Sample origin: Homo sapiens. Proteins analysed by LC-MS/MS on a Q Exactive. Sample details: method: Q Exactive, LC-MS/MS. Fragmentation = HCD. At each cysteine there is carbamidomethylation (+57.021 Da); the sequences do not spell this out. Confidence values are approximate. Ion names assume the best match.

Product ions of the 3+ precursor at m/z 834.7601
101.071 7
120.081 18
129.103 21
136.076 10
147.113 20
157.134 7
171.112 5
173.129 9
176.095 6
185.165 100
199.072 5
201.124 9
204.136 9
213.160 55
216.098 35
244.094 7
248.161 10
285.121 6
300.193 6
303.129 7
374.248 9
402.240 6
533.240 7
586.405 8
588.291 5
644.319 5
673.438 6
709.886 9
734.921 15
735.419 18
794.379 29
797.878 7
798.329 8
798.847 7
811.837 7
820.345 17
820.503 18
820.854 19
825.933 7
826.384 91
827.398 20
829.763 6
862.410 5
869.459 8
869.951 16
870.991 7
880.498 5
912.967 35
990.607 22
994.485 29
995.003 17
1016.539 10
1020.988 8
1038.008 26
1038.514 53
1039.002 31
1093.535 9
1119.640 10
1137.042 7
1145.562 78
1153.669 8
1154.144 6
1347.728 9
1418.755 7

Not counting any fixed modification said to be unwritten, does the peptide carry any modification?
Modifications to report: none.

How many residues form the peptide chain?
It contains 23 residues.

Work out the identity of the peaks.
y1 = 147.113, y3 = 374.248, y5 = 586.405, y6 = 673.438, y7 = 820.503, y9 = 990.607, y10 = 1119.640, y12 = 1347.728, y13 = 1418.755, y13++ = 709.886, y15++ = 825.933, y16++ = 869.459, y17++ = 912.967, y18++ = 994.485, y19++ = 1038.008, y21++ = 1145.562, b2 = 213.160, b3 = 300.193, y1-H2O = 129.103, y7-NH3++ = 402.240, y20-NH3++ = 1093.535, y21-NH3++ = 1137.042, a2 = 185.165, GL internal = 171.112, IS-CO internal = 173.129, IS internal = 201.124, SQ internal = 216.098, NE internal = 244.094, SQS-H2O internal = 285.121, SQS internal = 303.129, imm. Q = 101.071, imm. F = 120.081, imm. Y = 136.076, y19++ iso1 = 1038.514

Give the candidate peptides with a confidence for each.
VISQSYSSTMANNEGLFSLVARK
Confidence in the match: 99%